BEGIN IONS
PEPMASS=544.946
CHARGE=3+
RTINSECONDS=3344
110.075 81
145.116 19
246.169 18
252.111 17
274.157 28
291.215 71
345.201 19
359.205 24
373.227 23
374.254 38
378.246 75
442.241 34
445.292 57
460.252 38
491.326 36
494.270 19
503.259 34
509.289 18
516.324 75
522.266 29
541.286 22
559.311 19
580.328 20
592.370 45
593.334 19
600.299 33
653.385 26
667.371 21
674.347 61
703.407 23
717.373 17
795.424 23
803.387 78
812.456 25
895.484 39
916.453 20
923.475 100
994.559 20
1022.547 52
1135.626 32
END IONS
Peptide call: [iTRAQ4plex]-EVSVDEIHAAM[Oxidation]K[iTRAQ4plex] [0.99]
PTMs: an iTRAQ 4-plex tag on the N-terminus, oxidation on M11 and an iTRAQ 4-plex tag on K12 | Monoisotopic mass: 1631.8432 Da | Backbone bonds with an ion: 10 of 11 | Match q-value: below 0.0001 | Observed mass: 1631.816 Da
Labelled peaks: b1+ = 274.16; y1+ = 291.22; b2+ = 373.23; y2-CH4SO+ = 374.25; b3-H2O+ = 442.24; y3-CH4SO+ = 445.29; b3+ = 460.25; y3+ = 509.29; y4-CH4SO+ = 516.32; b4+ = 559.31; y4+ = 580.33; y5-CH4SO+ = 653.39; b5+ = 674.35; y5+ = 717.37; b6+ = 803.39

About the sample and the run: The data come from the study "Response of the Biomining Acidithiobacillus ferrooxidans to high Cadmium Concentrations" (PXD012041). The sample was taken from Acidithiobacillus ferrooxidans ATCC 53993. Sample details: strain: ATCC 53993; material: cells; itraq mix: control (114), adapted to 100 mM CdSO4 (115), 60 min shock in 75 mM CdSO4 (116). Cleavage enzyme: trypsin. Instrument used: TripleTOF 5600.